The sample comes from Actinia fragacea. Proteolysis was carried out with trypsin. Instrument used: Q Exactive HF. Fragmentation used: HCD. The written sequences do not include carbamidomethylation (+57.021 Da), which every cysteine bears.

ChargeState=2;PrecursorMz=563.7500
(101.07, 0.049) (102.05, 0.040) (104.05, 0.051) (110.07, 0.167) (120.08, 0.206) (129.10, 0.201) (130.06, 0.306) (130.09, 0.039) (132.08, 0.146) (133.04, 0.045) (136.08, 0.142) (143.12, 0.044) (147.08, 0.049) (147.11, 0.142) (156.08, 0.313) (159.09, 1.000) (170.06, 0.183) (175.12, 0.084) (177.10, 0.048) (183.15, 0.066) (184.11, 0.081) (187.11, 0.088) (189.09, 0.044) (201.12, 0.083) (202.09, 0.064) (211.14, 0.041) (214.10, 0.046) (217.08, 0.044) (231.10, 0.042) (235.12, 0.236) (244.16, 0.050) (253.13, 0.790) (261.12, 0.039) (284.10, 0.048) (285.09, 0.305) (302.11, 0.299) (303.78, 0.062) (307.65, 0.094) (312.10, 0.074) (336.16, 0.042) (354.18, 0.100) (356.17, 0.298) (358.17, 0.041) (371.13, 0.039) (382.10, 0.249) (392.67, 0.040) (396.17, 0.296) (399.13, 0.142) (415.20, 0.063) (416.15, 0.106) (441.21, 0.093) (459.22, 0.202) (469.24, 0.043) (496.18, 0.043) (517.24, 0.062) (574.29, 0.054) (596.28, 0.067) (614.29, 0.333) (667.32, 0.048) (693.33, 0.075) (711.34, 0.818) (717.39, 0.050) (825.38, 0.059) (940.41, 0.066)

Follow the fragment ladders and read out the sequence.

The uncharged mass of the precursor at m/z 563.7500 (2+) is 1125.485 Da.

y ions in order from the C-terminus, measured from water plus a proton (19.018):
y1 156.08: +137.06 = H
y2 253.13: +97.05 = P
y3 354.18: +101.05 = T
y4 517.24: +163.06 = Y
y5 614.29: +97.05 = P
y6 711.34: +97.05 = P
y7 825.38: +114.04 = N
y8 940.41: +115.03 = D
Whole peptide (MH+) minus the last y ion: 186.08 = W

b-ion series, N-terminus onward, starting at 1.007 (a proton):
b2 302.11: +301.10 = possibly D + W
b3 416.15: +114.04 = N

WDNPPYTPH matches; calculated mass 1125.488 Da.

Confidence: high, 99%
Interpreted peaks:
- immonium W, 159.09
- y6, 711.34
- y2, 253.13
- y5, 614.29
- y1, 156.08
- b2, 302.11
- y6^2, 356.17
- y2-H2O, 235.12
- internal PPYT, 459.22
- immonium H, 110.07
- b3-NH3, 399.13
- immonium Y, 136.08
- b3, 416.15
- y3, 354.18
- y5^2, 307.65
- y6-H2O, 693.33
- y5-H2O, 596.28
- y8, 940.41
- y4, 517.24
- y7, 825.38
- b2-H2O, 284.10
- b4-NH3, 496.18
- y3-H2O, 336.16
- internal PPY, 358.17
- internal PY, 261.12